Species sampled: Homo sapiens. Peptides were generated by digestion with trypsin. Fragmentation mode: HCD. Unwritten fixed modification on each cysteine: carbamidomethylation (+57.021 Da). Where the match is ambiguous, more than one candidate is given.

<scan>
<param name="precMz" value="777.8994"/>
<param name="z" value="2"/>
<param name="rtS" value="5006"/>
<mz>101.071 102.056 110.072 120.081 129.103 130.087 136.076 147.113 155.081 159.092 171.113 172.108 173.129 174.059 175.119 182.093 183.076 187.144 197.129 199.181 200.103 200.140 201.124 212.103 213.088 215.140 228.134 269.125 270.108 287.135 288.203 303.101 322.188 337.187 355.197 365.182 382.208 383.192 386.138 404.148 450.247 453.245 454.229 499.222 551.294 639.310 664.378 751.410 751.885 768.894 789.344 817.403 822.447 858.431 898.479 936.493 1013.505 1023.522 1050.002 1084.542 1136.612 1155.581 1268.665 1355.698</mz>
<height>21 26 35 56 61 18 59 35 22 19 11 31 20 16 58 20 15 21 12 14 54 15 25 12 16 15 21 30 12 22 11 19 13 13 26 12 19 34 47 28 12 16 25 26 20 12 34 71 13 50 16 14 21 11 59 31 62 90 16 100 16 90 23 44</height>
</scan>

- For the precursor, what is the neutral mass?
  1553.784 Da [(m/z − 1.00728) × 2].

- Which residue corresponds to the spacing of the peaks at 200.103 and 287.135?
  The spacing of 87.032 matches serine (S), whose residue mass is 87.032.

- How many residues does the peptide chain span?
  The peptide has 14 residues.

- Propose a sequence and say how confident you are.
  QASLAADFSITQFR
ID confidence: 99%

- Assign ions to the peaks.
  y9 1084.542
y10 1155.581
y6 751.410
y8 1013.505
y7 898.479
y1 175.119
imm. F 120.081
b2 200.103
precursor-H2O²⁺ 768.894
y12 1355.698
y5 664.378
b4-NH3 383.192
a2 172.108
b3-H2O 269.125
int. SL 201.124
b5-NH3 454.229
y11 1268.665
b3 287.135
a1 101.071
int. IT-CO 187.144
b2-H2O 182.093
int. SL-CO 173.129
y4 551.294
b4-H2O 382.208
b5-H2O 453.245
b2-NH3 183.076
int. IT 215.140
y2 322.188
b3-NH3 270.108
y3 450.247
int. IT-H2O 197.129
b7-H2O 639.310